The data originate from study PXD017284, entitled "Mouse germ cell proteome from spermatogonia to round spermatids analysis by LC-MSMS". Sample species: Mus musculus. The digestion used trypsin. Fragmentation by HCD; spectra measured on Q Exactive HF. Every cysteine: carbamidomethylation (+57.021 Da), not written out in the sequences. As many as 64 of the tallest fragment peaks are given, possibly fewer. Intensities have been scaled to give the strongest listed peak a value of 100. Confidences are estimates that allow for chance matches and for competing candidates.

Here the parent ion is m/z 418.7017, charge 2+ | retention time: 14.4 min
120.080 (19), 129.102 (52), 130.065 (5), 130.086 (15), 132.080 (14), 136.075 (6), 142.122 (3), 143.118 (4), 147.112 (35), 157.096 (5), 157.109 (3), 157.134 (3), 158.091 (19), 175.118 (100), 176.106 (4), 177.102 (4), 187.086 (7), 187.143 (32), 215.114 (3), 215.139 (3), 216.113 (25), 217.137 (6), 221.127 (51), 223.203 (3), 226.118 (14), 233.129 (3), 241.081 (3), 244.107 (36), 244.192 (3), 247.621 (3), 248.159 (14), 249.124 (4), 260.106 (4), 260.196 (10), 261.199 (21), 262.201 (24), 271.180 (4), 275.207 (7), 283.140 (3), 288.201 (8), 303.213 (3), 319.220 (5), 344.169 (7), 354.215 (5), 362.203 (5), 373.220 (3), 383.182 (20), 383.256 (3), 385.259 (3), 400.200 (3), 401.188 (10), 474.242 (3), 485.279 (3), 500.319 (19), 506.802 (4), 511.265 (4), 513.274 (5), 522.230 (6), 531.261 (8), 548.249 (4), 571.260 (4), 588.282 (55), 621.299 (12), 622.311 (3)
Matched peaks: 175.12 [y1 +R]; 474.24 [y6]; 531.26 [y7 +G]; 588.28 [y8 +G]; 249.12 [b2 +TF]; 157.11 [y1-H2O]; 158.09 [y1-NH3]; 571.26 [y8-NH3]; 221.13 [a2]; 120.08 [immonium F]
Ranking: {"TFGGGGGGAR": 0.90}
Modified residues: none
Elemental formula: C34H53N13O12
Order not shown by the fragments: T1-F2, G5-A9